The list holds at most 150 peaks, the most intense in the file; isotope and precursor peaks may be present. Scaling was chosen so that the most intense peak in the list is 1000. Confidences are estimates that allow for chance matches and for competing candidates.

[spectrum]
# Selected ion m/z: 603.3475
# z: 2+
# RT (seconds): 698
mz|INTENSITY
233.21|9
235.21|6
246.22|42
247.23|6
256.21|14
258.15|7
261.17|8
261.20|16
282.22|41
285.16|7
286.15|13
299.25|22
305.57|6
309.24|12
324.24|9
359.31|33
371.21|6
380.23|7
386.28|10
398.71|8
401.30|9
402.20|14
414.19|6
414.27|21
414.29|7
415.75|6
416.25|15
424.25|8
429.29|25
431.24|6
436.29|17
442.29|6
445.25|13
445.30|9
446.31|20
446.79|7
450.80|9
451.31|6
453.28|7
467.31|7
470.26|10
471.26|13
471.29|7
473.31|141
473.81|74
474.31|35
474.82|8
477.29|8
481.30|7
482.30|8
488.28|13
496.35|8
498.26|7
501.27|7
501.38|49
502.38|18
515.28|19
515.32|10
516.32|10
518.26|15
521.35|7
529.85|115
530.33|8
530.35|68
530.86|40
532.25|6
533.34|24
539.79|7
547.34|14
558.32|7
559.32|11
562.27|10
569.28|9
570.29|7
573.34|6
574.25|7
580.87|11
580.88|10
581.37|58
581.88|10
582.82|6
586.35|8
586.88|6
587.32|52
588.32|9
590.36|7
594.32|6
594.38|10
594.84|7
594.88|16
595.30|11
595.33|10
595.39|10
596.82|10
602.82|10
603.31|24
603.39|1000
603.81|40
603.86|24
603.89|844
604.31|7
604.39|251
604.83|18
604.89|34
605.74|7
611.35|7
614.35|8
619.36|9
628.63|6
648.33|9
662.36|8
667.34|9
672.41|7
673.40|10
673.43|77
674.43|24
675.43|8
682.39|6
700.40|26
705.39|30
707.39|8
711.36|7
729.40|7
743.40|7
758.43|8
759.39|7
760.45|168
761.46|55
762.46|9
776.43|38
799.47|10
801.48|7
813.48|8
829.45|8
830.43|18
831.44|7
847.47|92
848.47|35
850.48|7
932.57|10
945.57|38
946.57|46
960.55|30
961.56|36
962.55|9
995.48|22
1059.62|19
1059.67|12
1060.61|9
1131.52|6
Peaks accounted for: {"246.22": "y2", "359.31": "y3", "501.38": "y5", "673.43": "y7", "760.45": "y8", "945.57": "y9", "473.31": "y9^2", "529.85": "y10^2", "261.20": "b2", "446.31": "b3", "533.34": "b4", "590.36": "b5", "705.39": "b6", "776.43": "b7", "847.47": "b8", "960.55": "b9", "1059.62": "b10", "743.40": "y8-17", "429.29": "b3-17", "515.28": "b4-18", "573.34": "b5-17", "758.43": "b7-18", "829.45": "b8-18", "830.43": "b8-17", "233.21": "a2", "502.38": "y5 M+1", "674.43": "y7 M+1", "761.46": "y8 M+1", "831.44": "b8-17 M+1", "848.47": "b8 M+1"}
Assignment: FLK(cam)SGDAALVK
Conf.: high
Not ruled out: none
PTMs: carbamidomethylation on K3
Error: -0.9 ppm
Intensity explained: 24%
Bonds covered: 10 of 10
Precursor neutral mass: 1204.680 Da

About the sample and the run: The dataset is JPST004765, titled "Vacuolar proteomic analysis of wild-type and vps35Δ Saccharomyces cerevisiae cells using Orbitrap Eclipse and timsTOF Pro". Taxonomy: Saccharomyces cerevisiae. Conditions of this sample: strain: BY4741; material: isolated vacuoles; genotype: vps35 deletion; time: stationary phase. Protein cleavage by trypsin. Fragments were measured at unit resolution, so match them within 0.5 m/z.